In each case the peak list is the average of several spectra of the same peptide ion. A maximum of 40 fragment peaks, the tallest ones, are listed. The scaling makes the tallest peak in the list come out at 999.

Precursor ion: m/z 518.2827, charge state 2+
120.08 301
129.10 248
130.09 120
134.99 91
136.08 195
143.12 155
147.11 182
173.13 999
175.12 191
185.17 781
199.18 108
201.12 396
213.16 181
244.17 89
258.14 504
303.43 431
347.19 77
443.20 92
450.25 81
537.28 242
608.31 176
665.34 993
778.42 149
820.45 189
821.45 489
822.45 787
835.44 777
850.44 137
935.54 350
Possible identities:
1. SLGLGASAFGR - 99%
Elemental formula: C45H74N14O14
Calculated mass: 1034.5509 Da
Share of listed intensity explained: 51%
Cleavages seen: 7 of 10
Stretches of unproven order: S1-L2, A8-G10
Fragment matches:
y1: 175.12
y4: 450.25
y5: 537.28
y6: 608.31
y7: 665.34
y8: 778.42
y9: 835.44
b2: 201.12
b3: 258.14
a2: 173.13
imm F: 120.08

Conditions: Source organism: Escherichia coli. Precursors were fragmented using HCD.